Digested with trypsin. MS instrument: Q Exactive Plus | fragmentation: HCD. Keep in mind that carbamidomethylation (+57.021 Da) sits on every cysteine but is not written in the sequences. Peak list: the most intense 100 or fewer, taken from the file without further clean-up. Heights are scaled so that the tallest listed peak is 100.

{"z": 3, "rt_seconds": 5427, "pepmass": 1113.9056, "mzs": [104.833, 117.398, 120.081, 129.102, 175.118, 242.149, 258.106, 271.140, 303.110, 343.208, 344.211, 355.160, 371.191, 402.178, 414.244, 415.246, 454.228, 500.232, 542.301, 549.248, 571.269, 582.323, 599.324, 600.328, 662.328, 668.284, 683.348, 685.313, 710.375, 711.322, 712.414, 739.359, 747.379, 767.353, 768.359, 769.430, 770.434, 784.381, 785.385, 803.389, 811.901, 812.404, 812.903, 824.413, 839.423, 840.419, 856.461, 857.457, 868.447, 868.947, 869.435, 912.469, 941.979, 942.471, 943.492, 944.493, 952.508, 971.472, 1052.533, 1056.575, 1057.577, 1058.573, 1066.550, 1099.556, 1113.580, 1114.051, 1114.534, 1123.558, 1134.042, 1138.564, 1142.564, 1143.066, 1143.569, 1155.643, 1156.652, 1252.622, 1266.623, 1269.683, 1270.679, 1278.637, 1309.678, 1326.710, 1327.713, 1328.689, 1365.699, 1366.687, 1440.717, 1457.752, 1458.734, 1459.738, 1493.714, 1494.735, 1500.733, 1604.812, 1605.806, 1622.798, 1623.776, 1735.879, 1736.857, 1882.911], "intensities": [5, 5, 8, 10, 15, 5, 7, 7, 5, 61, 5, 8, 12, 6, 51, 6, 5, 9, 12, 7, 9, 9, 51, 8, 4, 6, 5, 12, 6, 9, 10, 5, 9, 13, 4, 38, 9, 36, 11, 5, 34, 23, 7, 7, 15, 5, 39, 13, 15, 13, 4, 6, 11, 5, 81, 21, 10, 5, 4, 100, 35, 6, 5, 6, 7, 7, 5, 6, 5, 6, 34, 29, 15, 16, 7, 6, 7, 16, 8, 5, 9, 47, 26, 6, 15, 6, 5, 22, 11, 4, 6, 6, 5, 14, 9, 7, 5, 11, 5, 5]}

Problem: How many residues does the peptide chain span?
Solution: A total of 32 residues.

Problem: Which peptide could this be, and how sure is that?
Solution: AAVEEANVKPEQVQELFMGNVLSSGLGQAPAR
ID confidence: 99%

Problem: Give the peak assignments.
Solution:
- 175.118: y1
- 343.208: y3
- 414.244: y4
- 542.301: y5
- 599.324: y6
- 712.414: y7
- 769.430: y8
- 856.461: y9
- 943.492: y10
- 1056.575: y11
- 1155.643: y12
- 1269.683: y13
- 1326.710: y14
- 1457.752: y15
- 1604.812: y16
- 1066.550: y30^3
- 242.149: b3
- 371.191: b4
- 500.232: b5
- 571.269: b6
- 685.313: b7
- 784.381: b8
- 912.469: b9
- 1138.564: b11
- 1266.623: b12
- 1365.699: b13
- 683.348: b13^2
- 747.379: b14^2
- 1622.798: b15
- 811.901: b15^2
- 1735.879: b16
- 868.447: b16^2
- 941.979: b17^2
- 1142.564: b21^2
- 1309.678: y14-17
- 1440.717: y15-17
- 668.284: b7-17
- 767.353: b8-17
- 803.389: b15-17^2
- 1134.042: b21-17^2
- 258.106: internal-EQ
- 271.140: internal-GNV
- 303.110: internal-MGN
- 355.160: internal-PEQ
- 402.178: internal-MGNV
- 454.228: internal-PEQV
- 120.081: imm(F)
- 344.211: y3 isotope
- 415.246: y4 isotope
- 600.328: y6 isotope
- 768.359: b8-17 isotope
- 770.434: y8 isotope
- 785.385: b8 isotope
- 812.404: b15^2 isotope
- 812.903: b15^2 2nd isotope
- 857.457: y9 isotope
- 868.947: b16^2 isotope
- 944.493: y10 isotope
- 1057.577: y11 isotope
- 1058.573: y11 2nd isotope
- 1143.066: b21^2 isotope
- 1143.569: b21^2 2nd isotope
- 1156.652: y12 isotope
- 1270.679: y13 isotope
- 1327.713: y14 isotope
- 1605.806: y16 isotope